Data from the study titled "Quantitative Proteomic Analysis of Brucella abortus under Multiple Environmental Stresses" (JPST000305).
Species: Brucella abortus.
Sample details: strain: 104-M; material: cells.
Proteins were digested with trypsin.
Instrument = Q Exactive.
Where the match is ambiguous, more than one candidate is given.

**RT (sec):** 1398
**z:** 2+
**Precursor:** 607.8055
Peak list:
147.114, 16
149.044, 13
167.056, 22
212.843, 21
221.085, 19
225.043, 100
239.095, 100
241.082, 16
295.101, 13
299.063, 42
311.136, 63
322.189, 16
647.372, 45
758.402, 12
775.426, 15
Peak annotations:
147.114  y1
311.136  b3
647.372  y6
758.402  y7-NH3
775.426  y7
Best match: (-17.03)-QAQEQTNATLK (90%)
PTMs: cyclisation to pyroglutamate on the N-terminus
Calculated mass: 1213.5939 Da
Matched intensity: 30%
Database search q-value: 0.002
Protein: Uncharacterized protein (BruAb1_1277, Q57CM0)
Location: 126-136
Protein's organism: Brucella abortus
Observed mass: 1213.596 Da
Order not fixed by the main ion series: Q1-Q3, T6-L10